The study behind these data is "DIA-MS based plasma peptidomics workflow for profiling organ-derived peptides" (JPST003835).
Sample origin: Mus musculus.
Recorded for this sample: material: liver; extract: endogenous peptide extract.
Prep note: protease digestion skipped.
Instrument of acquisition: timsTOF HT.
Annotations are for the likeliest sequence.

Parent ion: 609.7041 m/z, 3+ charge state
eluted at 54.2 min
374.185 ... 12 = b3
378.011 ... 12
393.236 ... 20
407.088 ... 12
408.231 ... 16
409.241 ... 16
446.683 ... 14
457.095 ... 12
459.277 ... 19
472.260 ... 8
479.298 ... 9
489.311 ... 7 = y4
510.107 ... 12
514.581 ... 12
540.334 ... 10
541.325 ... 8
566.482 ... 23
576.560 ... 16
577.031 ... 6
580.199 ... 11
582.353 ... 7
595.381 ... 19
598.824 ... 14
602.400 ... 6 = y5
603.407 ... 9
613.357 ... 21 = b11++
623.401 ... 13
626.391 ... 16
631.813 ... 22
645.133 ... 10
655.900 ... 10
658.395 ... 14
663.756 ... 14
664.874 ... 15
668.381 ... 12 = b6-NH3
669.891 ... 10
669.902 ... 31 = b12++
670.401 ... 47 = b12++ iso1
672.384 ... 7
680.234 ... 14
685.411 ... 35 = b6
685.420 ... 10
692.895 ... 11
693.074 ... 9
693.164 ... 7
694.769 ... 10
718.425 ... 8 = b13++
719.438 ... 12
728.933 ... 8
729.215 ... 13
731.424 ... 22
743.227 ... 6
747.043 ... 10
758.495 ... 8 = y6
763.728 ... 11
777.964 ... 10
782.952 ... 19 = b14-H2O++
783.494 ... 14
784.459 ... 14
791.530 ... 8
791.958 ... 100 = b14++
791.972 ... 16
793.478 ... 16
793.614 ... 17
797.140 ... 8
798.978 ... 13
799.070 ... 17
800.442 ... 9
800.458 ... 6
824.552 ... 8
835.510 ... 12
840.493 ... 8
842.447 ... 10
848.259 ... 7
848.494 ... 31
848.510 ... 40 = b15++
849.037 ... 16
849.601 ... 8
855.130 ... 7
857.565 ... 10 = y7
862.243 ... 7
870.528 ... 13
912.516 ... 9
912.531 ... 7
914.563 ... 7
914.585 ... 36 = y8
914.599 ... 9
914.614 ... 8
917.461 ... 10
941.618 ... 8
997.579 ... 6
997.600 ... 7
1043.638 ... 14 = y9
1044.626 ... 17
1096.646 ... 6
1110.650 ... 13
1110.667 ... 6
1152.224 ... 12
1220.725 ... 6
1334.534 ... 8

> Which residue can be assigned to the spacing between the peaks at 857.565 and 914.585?
A residue mass of 57.021, that of glycine (G), matches the observed gap of 57.020.

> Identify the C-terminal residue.
L/I, that is, leucine or isoleucine.

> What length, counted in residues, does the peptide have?
The peptide is 16 residues long.

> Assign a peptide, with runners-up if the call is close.
MKNIVVVEGVRIPFLL
Match confidence: 99%
Not ruled out: n/a

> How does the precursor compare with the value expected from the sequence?
The deviation from the calculated m/z of 609.7023 is +2.9 ppm.

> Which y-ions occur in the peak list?
y4, y5, y6, y7, y8 and y9.

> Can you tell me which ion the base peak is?
The peak at m/z 791.958 is b14++: the first 14 residues (MKNIVVVEGVRIPF), charge 2+.

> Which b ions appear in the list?
b3, b6, b11, b12, b13, b14 and b15.